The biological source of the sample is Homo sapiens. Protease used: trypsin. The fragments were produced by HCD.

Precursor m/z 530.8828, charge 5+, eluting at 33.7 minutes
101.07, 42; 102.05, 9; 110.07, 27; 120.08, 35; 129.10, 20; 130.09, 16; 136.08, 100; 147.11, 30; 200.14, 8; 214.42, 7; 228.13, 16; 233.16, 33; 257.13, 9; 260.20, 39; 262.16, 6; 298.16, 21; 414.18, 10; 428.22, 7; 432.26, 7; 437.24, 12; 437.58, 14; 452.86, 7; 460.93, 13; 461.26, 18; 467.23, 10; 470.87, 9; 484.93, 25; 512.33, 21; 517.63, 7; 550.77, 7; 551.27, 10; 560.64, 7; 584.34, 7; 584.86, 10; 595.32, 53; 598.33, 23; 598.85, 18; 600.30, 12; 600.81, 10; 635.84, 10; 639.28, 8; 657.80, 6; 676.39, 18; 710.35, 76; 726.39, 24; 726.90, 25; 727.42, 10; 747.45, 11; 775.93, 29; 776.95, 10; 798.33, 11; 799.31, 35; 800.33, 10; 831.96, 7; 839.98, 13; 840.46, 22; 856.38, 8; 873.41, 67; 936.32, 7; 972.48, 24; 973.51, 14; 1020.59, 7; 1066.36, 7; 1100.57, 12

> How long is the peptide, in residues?
22 residues in total.

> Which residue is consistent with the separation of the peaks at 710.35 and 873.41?
Difference 163.06, in line with tyrosine (Y) (residue mass 163.06).

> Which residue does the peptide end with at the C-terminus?
Lysine (K)

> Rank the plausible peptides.
TRVVSYRVPHNAAVQVYDYREK
Estimated confidence: very high, 99%
Also possible: none

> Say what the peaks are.
101.07,immonium Q
102.05,immonium E
110.07,immonium H
129.10,y1-H2O
130.09,y1-NH3
136.08,immonium Y
147.11,y1
200.14,int VQ-CO
228.13,int VQ
257.13,int NAA
298.16,y4++
432.26,y3
437.24,b11+++
437.58,b11+++ M+1
460.93,b12+++
461.26,b12+++ M+1
517.63,b14+++
550.77,y8++
595.32,y4
598.33,b10++
600.30,y9++
635.84,y10++
710.35,y5
726.39,b13++
726.90,b13++ M+1
775.93,b14++
839.98,b15++
856.38,y6-NH3
873.41,y6
972.48,y7

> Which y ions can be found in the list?
y1, y3, y4, y5, y6, y7, y8, y9 and y10.

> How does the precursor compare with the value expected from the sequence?
With a calculated m/z of 530.8828, the error comes to 0.0 ppm.

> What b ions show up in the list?
b10, b11, b12, b13, b14 and b15.

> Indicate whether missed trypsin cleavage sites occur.
It contains 3, located after R2, R7 and R20.